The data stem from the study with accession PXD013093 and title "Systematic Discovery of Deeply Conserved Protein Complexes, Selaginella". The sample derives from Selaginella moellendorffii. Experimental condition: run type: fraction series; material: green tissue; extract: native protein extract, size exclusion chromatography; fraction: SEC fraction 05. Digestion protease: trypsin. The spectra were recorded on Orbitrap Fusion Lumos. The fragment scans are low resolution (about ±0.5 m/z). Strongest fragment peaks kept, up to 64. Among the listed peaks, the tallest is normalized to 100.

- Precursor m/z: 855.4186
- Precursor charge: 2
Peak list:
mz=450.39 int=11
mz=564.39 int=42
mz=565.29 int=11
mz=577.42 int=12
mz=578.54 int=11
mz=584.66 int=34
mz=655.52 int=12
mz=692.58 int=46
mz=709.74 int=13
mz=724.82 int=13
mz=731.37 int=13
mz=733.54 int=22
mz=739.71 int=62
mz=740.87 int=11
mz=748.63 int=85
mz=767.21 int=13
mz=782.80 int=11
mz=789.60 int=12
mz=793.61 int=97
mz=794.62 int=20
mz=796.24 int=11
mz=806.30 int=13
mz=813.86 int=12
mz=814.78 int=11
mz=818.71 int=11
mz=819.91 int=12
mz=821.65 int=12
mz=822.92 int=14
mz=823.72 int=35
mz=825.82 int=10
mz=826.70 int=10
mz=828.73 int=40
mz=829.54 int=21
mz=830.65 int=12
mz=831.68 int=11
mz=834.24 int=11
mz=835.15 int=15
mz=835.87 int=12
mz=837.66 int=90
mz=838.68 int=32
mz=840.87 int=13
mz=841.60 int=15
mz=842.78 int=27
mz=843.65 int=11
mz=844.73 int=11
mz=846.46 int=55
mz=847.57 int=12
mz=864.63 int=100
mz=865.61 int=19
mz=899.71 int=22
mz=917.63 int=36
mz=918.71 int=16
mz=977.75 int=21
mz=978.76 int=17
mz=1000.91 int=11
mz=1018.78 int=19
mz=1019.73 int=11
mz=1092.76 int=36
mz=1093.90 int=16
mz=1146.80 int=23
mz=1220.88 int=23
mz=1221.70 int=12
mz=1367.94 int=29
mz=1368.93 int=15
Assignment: TLQM[+15.9949]QDIATQNFQR
P(correct): 0.99
Other candidates: none found
Modifications: oxidation on M4 | Chemical formula: C71H116N22O25S | Mass error: +1.4 ppm | Explained intensity: 52% | Bond coverage: 10 of 13 | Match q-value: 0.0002 | Neutral mass: 1708.823 Da
Annotation: 450.39: y_3, 564.39: y_4, 565.29: y_4 M+1, 692.58: y_5, 733.54: b_6, 748.63: y_12 2+, 793.61: y_6, 794.62: y_6 M+1, 846.46: p-H2O 2+, 864.63: y_7, 865.61: y_7 M+1, 899.71: b_8-H2O, 917.63: b_8, 918.71: b_8 M+1, 977.75: y_8, 1018.78: b_9, 1019.73: b_9 M+1, 1092.76: y_9, 1093.90: y_9 M+1, 1146.80: b_10, 1220.88: y_10, 1221.70: y_10 M+1, 1367.94: y_11, 1368.93: y_11 M+1